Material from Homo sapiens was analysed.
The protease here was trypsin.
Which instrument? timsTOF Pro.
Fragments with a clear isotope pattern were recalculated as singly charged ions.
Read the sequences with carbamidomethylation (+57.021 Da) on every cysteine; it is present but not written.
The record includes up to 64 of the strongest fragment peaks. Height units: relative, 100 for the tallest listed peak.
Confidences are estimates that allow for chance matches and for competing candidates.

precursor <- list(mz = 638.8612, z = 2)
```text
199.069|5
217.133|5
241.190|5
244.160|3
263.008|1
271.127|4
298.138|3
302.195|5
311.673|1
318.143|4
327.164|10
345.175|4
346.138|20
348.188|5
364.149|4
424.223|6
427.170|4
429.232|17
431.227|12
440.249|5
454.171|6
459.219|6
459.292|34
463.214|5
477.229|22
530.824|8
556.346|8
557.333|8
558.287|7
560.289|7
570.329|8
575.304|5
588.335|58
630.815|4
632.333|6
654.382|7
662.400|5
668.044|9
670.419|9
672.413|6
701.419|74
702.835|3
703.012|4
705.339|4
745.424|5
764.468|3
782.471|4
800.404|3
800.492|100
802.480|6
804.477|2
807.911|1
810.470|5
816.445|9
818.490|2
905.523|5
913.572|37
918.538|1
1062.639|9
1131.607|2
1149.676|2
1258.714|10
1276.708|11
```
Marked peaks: b2-H2O 199.069, int. ESK-H2O 327.164, int. ESK 345.175, b3-H2O 346.138, b3 364.149, int. VLES 429.232, b4-H2O 459.219, y4 459.292, b4 477.229, y9++ 530.824, b5-H2O 558.287, y5-H2O 570.329, y5 588.335, y6 701.419, y7-H2O 782.471, y7 800.492, y8 913.572, parent 1276.708
Rank 1: ESFIVLESKPK - 0.99
Molecular formula: C59H97N13O18 | Monoisotopic mass: 1275.7075 Da | Bonds covered: 6 of 10 | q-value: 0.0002 | Protein match: Vitrin (VIT, Q6UXI7) | Taxon: Homo sapiens | Measured neutral mass: 1275.708 Da | Order not shown by the fragments: E1-S2, S8-K11